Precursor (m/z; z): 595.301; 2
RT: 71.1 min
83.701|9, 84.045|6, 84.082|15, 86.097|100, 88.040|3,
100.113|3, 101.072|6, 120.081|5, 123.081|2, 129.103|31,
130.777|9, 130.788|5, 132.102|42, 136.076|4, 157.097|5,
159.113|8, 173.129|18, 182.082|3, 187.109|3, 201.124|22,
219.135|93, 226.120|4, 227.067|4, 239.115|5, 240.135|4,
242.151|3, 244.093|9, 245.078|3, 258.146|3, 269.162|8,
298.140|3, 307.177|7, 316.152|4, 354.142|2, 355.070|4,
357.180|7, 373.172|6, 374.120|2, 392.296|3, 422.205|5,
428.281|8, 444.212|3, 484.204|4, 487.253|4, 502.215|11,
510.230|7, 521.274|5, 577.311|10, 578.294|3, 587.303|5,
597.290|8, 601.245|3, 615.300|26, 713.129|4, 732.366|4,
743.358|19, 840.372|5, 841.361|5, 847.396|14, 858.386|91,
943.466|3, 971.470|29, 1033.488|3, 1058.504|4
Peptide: KEDEIQDISL
Conf.: 99%
Mods: none
Chemical formula: C50H84N12O21
Monoisotopic mass: 1188.5874 Da
Share of listed intensity explained: 72%
Bond coverage: 8 of 9
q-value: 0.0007
Source protein: Pericentrin (PCNT, O95613)
Organism: Homo sapiens
Observed mass: 1188.587 Da
Explained peaks: [(132.10, "y1"), (219.14, "y2"), (258.15, "b2"), (373.17, "b3"), (502.22, "b4"), (615.30, "b5"), (743.36, "b6"), (858.39, "b7"), (971.47, "b8"), (1058.50, "b9"), (201.12, "y2-H2O"), (240.14, "b2-H2O"), (484.20, "b4-H2O"), (597.29, "b5-H2O"), (840.37, "b7-H2O"), (841.36, "b7-NH3"), (587.30, "a5"), (227.07, "internal ED-H2O"), (242.15, "internal IQ"), (244.09, "internal QD"), (245.08, "internal ED"), (298.14, "internal DIS-H2O"), (316.15, "internal DIS"), (357.18, "internal IQD"), (374.12, "internal EDE"), (444.21, "internal QDIS"), (84.05, "imm(E-H2O)"), (84.08, "imm(K-NH3)"), (86.10, "imm(L/I)"), (88.04, "imm(D)"), (101.07, "imm(Q)")]

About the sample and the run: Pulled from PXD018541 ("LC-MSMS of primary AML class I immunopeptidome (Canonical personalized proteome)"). Taxonomy: Homo sapiens. Sample conditions: material: leukemic blasts; clinical group: acute myeloid leukemia; extract: MHC class I peptides. The spectra come from peptides that were not subjected to protease digestion. What were the spectra measured on? Q Exactive HF.